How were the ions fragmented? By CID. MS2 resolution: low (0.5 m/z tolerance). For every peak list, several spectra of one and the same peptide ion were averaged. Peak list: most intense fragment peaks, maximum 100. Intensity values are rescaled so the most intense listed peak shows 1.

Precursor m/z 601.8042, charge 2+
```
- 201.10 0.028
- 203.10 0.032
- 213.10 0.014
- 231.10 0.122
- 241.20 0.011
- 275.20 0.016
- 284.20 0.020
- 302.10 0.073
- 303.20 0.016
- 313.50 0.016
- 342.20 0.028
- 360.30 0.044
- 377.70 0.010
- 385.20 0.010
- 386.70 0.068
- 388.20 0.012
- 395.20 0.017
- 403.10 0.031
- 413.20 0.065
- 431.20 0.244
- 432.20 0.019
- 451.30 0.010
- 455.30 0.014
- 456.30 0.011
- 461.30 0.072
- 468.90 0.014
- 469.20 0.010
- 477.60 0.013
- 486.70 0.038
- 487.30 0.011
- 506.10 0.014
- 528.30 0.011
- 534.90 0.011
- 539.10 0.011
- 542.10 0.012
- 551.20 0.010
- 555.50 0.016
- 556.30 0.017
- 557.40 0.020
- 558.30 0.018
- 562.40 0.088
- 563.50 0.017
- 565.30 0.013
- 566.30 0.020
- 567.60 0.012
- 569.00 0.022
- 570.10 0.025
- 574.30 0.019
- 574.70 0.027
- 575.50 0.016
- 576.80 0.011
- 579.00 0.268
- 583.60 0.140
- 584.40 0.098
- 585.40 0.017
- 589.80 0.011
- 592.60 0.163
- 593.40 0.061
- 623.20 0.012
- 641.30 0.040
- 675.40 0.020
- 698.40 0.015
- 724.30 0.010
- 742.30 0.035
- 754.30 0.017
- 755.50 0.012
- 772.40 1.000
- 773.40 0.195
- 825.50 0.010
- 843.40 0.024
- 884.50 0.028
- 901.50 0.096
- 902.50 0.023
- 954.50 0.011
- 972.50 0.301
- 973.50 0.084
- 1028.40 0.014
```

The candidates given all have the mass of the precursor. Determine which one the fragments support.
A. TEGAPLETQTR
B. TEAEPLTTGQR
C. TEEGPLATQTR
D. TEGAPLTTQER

The peptide is TEAEPLTTGQR (B). Number of matched b and y ions: 8 for A, 19 for B, 9 for C and 8 for D.

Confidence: 99%
Fragment assignments:
  203.10 a2
  231.10 b2
  284.20 b3-H2O
  302.10 b3
  342.20 y3-H2O
  360.30 y3
  386.70 y7++
  403.10 a4
  413.20 b4-H2O
  431.20 b4
  432.20 b4 M+1
  461.30 y4
  486.70 y9++
  562.40 y5
  563.50 y5 M+1
  592.60 prec-H2O++
  641.30 b6
  675.40 y6
  742.30 b7
  772.40 y7
  773.40 y7 M+1
  843.40 b8
  884.50 y8-NH3
  901.50 y8
  902.50 y8 M+1
  972.50 y9
  973.50 y9 M+1